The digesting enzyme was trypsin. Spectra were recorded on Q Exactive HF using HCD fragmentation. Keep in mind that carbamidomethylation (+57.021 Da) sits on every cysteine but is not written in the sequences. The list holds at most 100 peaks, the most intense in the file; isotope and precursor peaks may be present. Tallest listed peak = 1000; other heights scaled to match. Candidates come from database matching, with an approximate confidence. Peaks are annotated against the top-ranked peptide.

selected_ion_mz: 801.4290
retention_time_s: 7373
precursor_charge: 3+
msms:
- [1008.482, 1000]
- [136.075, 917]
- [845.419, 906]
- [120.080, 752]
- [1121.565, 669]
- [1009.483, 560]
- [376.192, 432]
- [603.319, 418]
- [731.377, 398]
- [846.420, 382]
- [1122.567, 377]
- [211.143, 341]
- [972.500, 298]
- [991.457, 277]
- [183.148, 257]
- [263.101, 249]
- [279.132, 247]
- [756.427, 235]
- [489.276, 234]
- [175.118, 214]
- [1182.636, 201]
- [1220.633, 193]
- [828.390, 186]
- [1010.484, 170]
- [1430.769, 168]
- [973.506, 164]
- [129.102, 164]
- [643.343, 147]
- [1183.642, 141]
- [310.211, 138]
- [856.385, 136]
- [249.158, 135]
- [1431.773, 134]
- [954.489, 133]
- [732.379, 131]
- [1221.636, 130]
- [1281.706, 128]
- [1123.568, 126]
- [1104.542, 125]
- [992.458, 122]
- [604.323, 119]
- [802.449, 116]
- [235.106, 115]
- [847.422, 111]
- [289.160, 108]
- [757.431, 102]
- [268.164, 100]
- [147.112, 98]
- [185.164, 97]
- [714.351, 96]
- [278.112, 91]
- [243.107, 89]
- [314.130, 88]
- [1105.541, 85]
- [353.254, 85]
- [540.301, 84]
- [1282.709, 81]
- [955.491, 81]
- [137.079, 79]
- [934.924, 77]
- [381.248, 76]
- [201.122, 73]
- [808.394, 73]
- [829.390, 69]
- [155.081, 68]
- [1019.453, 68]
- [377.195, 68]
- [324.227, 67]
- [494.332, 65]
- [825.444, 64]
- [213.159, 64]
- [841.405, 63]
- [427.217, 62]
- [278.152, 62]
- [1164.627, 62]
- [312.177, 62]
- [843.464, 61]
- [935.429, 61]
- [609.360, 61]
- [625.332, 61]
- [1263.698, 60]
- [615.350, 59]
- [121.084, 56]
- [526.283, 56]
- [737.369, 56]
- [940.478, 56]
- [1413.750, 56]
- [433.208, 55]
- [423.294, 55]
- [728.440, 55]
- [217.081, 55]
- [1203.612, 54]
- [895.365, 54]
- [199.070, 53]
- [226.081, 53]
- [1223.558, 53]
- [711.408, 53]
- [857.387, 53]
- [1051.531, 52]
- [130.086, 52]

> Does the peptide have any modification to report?
Negative.

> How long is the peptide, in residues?
Peptide length = 21 residues.

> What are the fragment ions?
175.12 (y1 +R); 289.16 (y2 +N); 489.28 (y4 +LS); 603.32 (y5 +N); 731.38 (y6 +Q); 845.42 (y7 +N); 1008.48 (y8 +Y); 1121.57 (y9 +L); 1220.63 (y10 +V); 1430.77 (y12 +PL); 263.10 (b2 +FD); 433.21 (b4 +LG); 643.34 (b6 +PL); 756.43 (b7 +L); 843.46 (b8 +S); 972.50 (b9 +E); 1182.64 (b11 +PL); 1281.71 (b12 +V); 714.35 (y6-NH3); 828.39 (y7-NH3); 991.46 (y8-NH3); 1104.54 (y9-NH3); 1203.61 (y10-NH3); 1413.75 (y12-NH3); 625.33 (b6-H2O); 825.44 (b8-H2O); 954.49 (b9-H2O); 1164.63 (b11-H2O); 1263.70 (b12-H2O); 235.11 (a2); 615.35 (a6); 155.08 (internal GP); 183.15 (internal PL-CO); 185.16 (internal LV-CO); 199.07 (internal SE-H2O); 201.12 (internal LS); 211.14 (internal PL); 213.16 (internal LV); 217.08 (internal SE); 243.11 (internal NQ); 268.16 (internal LGP); 278.11 (internal YN); 310.21 (internal PLV); 324.23 (internal PLL); 381.25 (internal LGPL); 423.29 (internal PLVL); 427.22 (internal LSEP); 540.30 (internal PLLSE); 120.08 (imm F); 136.08 (imm Y); 121.08 (imm F 13C); 137.08 (imm Y 13C); 604.32 (y5 13C); 732.38 (y6 13C); 757.43 (b7 13C); 829.39 (y7-NH3 13C); 846.42 (y7 13C); 847.42 (y7 13C2); 955.49 (b9-H2O 13C); 973.51 (b9 13C); 992.46 (y8-NH3 13C); 1009.48 (y8 13C); 1010.48 (y8 13C2); 1105.54 (y9-NH3 13C); 1122.57 (y9 13C); 1123.57 (y9 13C2); 1183.64 (b11 13C); 1221.64 (y10 13C); 1282.71 (b12 13C); 1431.77 (y12 13C)

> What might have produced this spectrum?
  FDLGPLLSEPLVLYNQNLSNR (confident)